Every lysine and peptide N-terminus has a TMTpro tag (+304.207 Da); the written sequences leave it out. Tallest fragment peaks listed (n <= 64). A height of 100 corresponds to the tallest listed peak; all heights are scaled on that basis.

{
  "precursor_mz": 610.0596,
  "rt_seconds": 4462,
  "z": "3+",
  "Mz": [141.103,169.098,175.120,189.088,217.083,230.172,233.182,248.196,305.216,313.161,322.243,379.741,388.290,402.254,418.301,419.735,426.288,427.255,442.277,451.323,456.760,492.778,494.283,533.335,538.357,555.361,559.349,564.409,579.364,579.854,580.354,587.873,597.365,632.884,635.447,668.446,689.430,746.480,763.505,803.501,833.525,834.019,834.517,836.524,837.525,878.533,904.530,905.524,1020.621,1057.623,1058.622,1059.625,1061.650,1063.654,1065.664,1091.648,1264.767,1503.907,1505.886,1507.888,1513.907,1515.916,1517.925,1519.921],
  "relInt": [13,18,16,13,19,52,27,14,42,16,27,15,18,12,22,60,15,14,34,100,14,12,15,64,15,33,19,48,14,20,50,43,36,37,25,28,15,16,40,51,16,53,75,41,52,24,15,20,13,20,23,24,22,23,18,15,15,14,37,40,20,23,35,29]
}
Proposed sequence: KNVDQAIK
Conf.: very strong
Mods: only the fixed ones; Formula: C63[13C]21H145N15[15N]6O22; Explained intensity: 28%; From protein: Microtubule-actin cross-linking factor 1, isoforms 6/7 (Macf1, Q69ZZ9); Protein's organism: Mus musculus; Measured neutral mass: 1827.157 Da
Peak identities:
y1: 451.32
y2: 564.41
y3: 635.45
y4: 763.51
y5: 878.53
y7: 1091.65
b2²⁺: 426.29
b4: 1065.66
b4²⁺: 533.34
b5²⁺: 597.37
b6: 1264.77
b6²⁺: 632.88
b7²⁺: 689.43
y4-NH3: 746.48
whole tag: 305.22

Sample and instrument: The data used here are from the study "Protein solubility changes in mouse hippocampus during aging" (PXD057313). Taxonomy: Mus musculus. Experimental condition: run type: fraction series; material: hippocampus; fraction: 7. Peptides were generated by digestion with trypsin. Instrument = Orbitrap Exploris 480; fragmentation = HCD.